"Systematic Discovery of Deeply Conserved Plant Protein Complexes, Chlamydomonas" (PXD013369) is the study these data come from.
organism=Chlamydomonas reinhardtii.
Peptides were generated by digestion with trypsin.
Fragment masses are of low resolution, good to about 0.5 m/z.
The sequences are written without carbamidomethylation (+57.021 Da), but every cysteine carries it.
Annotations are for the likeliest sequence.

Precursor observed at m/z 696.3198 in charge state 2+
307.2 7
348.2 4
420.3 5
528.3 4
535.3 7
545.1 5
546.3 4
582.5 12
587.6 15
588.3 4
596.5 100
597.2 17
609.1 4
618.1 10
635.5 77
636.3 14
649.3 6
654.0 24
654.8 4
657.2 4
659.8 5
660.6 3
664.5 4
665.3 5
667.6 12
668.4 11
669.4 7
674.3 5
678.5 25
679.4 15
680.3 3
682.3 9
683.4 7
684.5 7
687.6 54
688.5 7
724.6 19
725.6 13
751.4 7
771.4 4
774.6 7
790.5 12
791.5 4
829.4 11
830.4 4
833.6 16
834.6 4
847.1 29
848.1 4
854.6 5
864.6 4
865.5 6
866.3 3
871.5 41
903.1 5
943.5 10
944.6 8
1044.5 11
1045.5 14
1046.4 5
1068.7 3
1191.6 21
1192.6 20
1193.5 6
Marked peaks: 307.2 y(2); 348.2 b(3); 420.3 y(3); 535.3 y(4); 587.6 y(9)-H2O 2+; 596.5 y(9) 2+; 664.5 y(5)-H2O; 665.3 y(5)-NH3; 682.3 y(5); 687.6 p-H2O 2+; 829.4 y(6); 830.4 y(6) isotope; 943.5 y(7); 944.6 y(7) isotope; 1044.5 y(8); 1191.6 y(9)
Match: TVFTNFM(+15.99)DLCK
Reliability: 0.99
Molecular formula: C61H94N14O19S2
Calculated mass: 1390.6261 Da
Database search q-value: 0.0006
Taxon: Chlamydomonas reinhardtii
Precursor neutral mass: 1390.625 Da